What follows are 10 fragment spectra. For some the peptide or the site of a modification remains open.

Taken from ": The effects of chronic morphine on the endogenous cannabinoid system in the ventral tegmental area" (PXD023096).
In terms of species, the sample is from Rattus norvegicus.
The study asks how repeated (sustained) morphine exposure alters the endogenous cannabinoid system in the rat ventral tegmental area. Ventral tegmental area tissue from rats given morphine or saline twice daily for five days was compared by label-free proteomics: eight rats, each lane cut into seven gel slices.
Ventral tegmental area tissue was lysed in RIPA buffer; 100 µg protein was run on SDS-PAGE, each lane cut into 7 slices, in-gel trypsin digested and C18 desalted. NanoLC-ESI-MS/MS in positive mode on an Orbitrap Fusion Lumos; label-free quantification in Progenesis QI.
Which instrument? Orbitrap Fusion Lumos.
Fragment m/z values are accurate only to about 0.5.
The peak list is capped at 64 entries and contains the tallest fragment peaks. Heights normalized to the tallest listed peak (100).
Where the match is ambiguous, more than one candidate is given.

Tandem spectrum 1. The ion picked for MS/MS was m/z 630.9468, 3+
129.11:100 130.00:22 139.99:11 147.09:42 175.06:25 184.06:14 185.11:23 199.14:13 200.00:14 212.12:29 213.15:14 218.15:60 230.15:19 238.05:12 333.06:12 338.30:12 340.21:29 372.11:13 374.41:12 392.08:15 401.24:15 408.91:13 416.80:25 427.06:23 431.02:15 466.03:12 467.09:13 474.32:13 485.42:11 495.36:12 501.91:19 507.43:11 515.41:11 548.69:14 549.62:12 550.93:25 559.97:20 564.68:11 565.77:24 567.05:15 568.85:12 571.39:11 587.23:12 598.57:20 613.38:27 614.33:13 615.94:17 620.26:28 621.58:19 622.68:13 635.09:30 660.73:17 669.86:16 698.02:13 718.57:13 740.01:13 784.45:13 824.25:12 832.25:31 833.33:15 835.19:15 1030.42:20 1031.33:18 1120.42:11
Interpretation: AGTKS[+79.9663]PAVS[+79.9663]PSKASEDAK
Certainty: very likely, 85%
Assigned peaks: 147.09 y1 +K, 218.15 y2 +A, 333.06 y3 +D, 620.26 y6 +ASE, 129.11 b2 +AG, 230.15 b3 +T, 718.57 y14-H3PO4^2, 212.12 b3-H2O, 340.21 b4-H2O, 598.57 prec-H3PO4^3

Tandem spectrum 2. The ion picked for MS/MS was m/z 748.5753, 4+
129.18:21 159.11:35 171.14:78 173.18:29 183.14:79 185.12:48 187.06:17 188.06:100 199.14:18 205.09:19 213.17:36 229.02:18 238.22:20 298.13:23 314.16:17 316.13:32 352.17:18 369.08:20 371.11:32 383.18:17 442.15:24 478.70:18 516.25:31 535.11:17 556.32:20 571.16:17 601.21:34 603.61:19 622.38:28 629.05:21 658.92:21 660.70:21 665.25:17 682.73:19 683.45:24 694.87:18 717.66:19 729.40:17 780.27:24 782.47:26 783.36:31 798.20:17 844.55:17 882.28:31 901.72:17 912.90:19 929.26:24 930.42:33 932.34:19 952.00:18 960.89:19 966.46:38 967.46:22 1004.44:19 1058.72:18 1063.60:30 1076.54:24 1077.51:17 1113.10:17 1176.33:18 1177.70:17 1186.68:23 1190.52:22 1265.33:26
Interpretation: unassigned

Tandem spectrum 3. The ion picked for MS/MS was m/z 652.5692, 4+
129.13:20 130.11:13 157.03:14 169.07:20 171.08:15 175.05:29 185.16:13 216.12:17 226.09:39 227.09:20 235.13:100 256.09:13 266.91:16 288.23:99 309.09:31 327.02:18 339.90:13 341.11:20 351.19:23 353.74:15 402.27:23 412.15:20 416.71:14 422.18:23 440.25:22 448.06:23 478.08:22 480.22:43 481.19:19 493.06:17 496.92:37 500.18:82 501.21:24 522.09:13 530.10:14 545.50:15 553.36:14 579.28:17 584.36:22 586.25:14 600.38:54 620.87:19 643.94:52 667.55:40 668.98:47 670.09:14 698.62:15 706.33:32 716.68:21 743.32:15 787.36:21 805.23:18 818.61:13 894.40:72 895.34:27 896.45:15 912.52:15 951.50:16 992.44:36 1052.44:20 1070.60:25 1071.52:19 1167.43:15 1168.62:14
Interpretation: VNHEPEPASGASPGATIPKS[+79.9663]PSQLR
Certainty: very likely, 95%
Assigned peaks: 175.05 y1 +R, 288.23 y2 +L, 600.38 y5 +PSQ, 992.44 y8 +PKS[+79.9663], 496.92 y8^2, 553.36 y9^2 +I, 716.68 y13^2, 478.08 y13^3, 951.50 y19^2, 351.19 b3 +VNH, 480.22 b4 +E, 706.33 b6 +PE, 353.74 b6^2, 402.27 b7^2 +P, 545.50 b11^2, 818.61 y17-H3PO4^2, 667.55 y13-H3PO4^2 or y12^2

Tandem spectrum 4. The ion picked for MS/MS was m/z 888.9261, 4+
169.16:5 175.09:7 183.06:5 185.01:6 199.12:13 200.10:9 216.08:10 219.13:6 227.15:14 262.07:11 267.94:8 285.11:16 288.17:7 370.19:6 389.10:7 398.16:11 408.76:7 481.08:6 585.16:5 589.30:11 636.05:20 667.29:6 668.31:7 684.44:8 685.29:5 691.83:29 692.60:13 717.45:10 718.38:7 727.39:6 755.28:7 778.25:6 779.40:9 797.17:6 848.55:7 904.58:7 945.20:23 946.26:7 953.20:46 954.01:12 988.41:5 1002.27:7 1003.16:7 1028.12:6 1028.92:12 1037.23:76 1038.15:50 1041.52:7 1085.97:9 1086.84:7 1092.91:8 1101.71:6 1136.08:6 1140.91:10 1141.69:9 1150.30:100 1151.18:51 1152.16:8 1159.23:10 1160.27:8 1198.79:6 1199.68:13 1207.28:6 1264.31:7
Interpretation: SQSLT[+79.9663]NAFNLPEPAPPRPSLS[+79.9663]QDEVKAETIR
Certainty: toss-up, 45%
Not ruled out: SQSLT[+79.9663]NAFNLPEPAPPRPS[+79.9663]LSQDEVKAETIR (long shot, 30%); SQS[+79.9663]LTNAFNLPEPAPPRPSLS[+79.9663]QDEVKAETIR (long shot, 10%); SQS[+79.9663]LTNAFNLPEPAPPRPS[+79.9663]LSQDEVKAETIR (long shot, 10%)
Assigned peaks for the first candidate: 175.09 y1 +R, 288.17 y2 +I, 389.10 y3 +T, 589.30 y5 +AE, 717.45 y6 +K, 408.76 y7^2 +V, 1002.27 y17^2, 1085.97 y19^2 +PA, 216.08 b2 +SQ, 904.58 y16-H3PO4^2, 988.41 y18-H3PO4^2, 1101.71 y20-H3PO4^2, 199.12 b2-NH3, 285.11 b3-H2O, 398.16 b4-H2O, 684.44 b7-H3PO4, 636.05 y16^3 or y17-H3PO4^3, 953.20 y17-H3PO4^2 or y16^2, 1028.92 y18-H2O^2 or y18-NH3^2, 1037.23 y19-H3PO4^2 or y18^2, 1150.30 y21-H3PO4^2 or y20^2

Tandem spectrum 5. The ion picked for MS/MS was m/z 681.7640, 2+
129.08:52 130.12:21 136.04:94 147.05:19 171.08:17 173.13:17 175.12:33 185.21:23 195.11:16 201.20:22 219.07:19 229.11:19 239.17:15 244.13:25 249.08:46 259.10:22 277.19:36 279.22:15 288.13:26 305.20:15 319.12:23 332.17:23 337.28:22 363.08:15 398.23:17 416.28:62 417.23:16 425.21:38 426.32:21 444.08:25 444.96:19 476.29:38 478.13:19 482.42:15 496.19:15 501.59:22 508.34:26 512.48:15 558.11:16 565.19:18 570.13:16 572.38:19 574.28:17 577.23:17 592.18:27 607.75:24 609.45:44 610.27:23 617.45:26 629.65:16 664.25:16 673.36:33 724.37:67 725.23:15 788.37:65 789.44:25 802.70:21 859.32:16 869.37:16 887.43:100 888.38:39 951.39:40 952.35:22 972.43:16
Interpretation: CDIY[+79.9663]DTM[+15.9949]HLR
Certainty: very likely, 90%
Not ruled out: CDIYDT[+79.9663]M[+15.9949]HLR (long shot, 5%)
Assigned peaks for the first candidate: 175.12 y1 +R, 288.13 y2 +L, 425.21 y3 +H, 572.38 y4 +M[+15.9949], 673.36 y5 +T, 337.28 y5^2, 788.37 y6 +D, 219.07 b2 +CD, 332.17 b3 +I, 789.44 y6 iso1

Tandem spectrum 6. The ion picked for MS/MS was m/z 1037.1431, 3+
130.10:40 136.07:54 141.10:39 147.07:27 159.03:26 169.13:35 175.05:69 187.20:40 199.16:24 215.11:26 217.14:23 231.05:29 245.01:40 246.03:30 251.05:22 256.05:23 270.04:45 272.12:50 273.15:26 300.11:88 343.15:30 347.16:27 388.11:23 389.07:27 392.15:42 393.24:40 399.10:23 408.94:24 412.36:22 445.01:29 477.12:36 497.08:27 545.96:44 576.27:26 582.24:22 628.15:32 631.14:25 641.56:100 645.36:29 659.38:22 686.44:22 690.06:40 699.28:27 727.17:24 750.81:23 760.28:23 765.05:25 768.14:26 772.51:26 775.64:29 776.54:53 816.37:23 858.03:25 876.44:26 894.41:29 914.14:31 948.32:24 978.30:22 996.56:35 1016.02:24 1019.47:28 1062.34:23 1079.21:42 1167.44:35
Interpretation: no reliable match

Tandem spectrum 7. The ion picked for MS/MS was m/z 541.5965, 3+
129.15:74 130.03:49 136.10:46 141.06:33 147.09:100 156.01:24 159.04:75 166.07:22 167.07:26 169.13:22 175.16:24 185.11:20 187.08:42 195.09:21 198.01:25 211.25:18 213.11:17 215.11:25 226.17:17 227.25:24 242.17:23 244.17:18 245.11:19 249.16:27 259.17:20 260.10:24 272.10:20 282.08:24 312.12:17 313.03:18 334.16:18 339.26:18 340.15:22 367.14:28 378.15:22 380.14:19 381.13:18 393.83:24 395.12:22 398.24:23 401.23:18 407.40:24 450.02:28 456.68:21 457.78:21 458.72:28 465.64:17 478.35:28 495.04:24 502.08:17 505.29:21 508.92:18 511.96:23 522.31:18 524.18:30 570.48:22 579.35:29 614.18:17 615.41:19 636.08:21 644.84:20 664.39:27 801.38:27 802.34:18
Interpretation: GEM[+15.9949]MDLQHGSLFLK as its M+1 isotope
Certainty: very likely, 90%
Assigned peaks: 147.09 y1 +K, 260.10 y2 +L, 664.39 y6, 801.38 y7 +H, 401.23 y7^2, 579.35 y10^2 +DLQ, 644.84 y11^2 +M, 187.08 b2 +GE, 334.16 b3 +M[+15.9949], 129.15 y1-H2O, 242.17 y2-H2O, 159.04 a2, 802.34 y7 iso1

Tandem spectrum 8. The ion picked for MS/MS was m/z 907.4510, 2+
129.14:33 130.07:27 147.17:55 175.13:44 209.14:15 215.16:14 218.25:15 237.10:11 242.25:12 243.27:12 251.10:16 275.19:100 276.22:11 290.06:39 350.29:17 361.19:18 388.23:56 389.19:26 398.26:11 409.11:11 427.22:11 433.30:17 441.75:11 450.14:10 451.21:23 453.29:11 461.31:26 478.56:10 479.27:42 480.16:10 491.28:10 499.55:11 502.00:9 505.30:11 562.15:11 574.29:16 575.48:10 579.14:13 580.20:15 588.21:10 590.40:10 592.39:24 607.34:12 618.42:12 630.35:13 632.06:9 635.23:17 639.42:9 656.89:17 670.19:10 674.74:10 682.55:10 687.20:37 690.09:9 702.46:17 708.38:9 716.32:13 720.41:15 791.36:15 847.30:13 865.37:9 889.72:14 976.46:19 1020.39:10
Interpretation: none found

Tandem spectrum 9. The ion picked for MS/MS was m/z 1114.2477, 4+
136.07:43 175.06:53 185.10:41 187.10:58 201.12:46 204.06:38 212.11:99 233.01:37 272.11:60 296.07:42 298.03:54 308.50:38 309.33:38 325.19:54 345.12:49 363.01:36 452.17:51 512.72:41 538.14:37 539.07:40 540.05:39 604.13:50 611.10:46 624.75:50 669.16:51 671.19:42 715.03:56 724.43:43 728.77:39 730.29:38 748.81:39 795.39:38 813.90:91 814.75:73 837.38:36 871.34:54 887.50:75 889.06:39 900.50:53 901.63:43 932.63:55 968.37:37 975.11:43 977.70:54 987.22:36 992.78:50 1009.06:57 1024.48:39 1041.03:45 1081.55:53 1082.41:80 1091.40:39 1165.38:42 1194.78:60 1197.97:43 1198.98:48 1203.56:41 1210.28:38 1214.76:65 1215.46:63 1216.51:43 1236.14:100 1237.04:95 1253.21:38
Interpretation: no confident match

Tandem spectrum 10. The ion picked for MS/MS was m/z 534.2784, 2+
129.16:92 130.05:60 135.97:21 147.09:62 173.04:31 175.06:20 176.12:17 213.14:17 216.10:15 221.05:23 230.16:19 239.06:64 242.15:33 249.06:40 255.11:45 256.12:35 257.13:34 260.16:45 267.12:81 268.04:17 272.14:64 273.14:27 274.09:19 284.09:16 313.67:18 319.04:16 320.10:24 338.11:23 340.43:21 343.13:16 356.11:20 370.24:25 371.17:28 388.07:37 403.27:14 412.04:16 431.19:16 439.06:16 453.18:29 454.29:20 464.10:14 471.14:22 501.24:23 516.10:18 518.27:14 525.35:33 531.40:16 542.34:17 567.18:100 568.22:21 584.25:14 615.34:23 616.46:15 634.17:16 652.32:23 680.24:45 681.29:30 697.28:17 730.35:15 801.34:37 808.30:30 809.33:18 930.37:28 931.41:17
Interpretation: QGS[+79.9663]DVIKIK
Certainty: very likely, 90%
Assigned peaks: 147.09 y1 +K, 260.16 y2 +I, 501.24 y4 +IK, 567.18 b5, 680.24 b6 +I, 808.30 b7 +K, 129.16 y1-H2O, 242.15 y2-H2O, 255.11 b3-H3PO4, 370.24 y3-H2O or b4-H3PO4, 525.35 prec-H2O^2, 568.22 b5 iso1, 809.33 b7 iso1